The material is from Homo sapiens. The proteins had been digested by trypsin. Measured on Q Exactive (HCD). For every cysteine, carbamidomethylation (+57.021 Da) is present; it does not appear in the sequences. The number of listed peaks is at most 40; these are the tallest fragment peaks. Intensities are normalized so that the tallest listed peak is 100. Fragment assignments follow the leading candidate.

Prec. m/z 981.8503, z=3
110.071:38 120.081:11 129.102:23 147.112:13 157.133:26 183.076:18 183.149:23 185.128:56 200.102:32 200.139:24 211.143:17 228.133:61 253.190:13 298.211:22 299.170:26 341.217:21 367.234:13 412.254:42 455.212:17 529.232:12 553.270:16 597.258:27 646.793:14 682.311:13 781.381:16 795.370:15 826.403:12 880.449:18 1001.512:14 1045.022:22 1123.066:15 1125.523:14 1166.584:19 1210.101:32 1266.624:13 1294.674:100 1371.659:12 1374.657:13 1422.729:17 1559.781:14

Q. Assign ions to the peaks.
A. y4 = 553.270 | y5 +E = 682.311 | y6 +V = 781.381 | y7 +V = 880.449 | y11 = 1294.674 | y12 +Q = 1422.729 | y13 +H = 1559.781 | y19^2 = 1001.512 | y20^2 +S = 1045.022 | y22^2 +GV = 1123.066 | y23^2 +S = 1166.584 | y24^2 +S = 1210.101 | b2 +LA = 185.128 | b3 +I = 298.211 | b4 +N = 412.254 | a2 = 157.133 | internal-IN-28 = 200.139 | internal-IN = 228.133 | internal-AIN = 299.170 | internal-INL = 341.217 | immonium H = 110.071 | immonium F = 120.081

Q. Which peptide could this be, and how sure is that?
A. LAINLSSGVSGAGGTVHQPGFIVVETNYR
How sure: 99%

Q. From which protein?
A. General transcription factor IIH subunit 4 (GTF2H4, Q92759), residues 286 to 314.